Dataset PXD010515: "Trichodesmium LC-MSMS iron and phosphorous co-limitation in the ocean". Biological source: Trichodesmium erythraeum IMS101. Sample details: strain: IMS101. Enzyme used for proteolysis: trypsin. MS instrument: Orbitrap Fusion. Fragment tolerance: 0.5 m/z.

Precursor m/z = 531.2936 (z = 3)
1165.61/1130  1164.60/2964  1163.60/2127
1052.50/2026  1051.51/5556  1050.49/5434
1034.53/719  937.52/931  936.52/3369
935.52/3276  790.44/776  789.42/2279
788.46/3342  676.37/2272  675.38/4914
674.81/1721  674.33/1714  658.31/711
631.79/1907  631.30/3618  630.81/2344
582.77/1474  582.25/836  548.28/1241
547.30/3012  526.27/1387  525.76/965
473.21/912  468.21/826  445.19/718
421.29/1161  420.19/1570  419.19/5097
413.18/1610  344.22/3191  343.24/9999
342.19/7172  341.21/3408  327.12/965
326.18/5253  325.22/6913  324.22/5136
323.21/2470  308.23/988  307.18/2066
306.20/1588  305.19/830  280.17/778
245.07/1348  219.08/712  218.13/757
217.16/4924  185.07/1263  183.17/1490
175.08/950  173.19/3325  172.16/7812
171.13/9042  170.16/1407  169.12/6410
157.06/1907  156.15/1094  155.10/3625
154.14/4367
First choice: IMSPLDFLQKPFR [near certain, 99%]
Mods: none
Molecular formula: C75H118N18O18S
Bond coverage: 10 of 12
Source protein: AMP-dependent synthetase and ligase (Tery_2109, Q113H9)
Position in protein: 233-245
Organism: Trichodesmium erythraeum
Peaks accounted for:
m/z 157.06: y1-H2O
m/z 175.08: y1
m/z 217.16: a2
m/z 245.07: b2
m/z 305.19: y2-NH3
m/z 419.19: y3
m/z 420.19: y3 iso1
m/z 468.21: y7^2
m/z 526.27: y8^2
m/z 547.30: y4
m/z 548.28: y4 iso1
m/z 582.77: y9^2
m/z 631.30: y10^2
m/z 658.31: y5-NH3
m/z 674.81: y11^2
m/z 675.38: y5
m/z 676.37: y5 iso1
m/z 788.46: y6
m/z 935.52: y7
m/z 1050.49: y8
m/z 1163.60: y9